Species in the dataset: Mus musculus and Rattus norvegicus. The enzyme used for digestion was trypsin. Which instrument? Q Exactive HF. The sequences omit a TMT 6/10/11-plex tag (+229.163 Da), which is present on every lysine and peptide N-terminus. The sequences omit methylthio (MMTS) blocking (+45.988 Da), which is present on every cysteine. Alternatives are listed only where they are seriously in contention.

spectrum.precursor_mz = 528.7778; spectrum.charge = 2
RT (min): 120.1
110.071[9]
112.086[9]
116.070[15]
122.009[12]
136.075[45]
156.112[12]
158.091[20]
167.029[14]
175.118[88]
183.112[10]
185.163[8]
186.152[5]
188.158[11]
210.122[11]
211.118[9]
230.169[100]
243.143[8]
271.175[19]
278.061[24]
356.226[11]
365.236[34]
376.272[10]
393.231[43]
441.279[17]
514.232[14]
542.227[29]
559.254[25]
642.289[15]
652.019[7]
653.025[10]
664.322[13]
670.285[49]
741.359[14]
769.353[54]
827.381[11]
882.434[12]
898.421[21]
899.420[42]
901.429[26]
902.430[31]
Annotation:
* 112.086 = imm. R-NH3
* 136.075 = imm. Y
* 158.091 = y1-NH3
* 175.118 = y1
* 230.169 = cleaved tag
* 278.061 = internal CAG
* 365.236 = a1
* 393.231 = b1
* 514.232 = a2
* 542.227 = b2
* 642.289 = a4
* 664.322 = y6
* 670.285 = b4
* 882.434 = b6
Call: YCAGLVR [0.75] / YCAGVLR [0.05]
These differ by one swap of neighbours.
Measured neutral mass: 1055.541 Da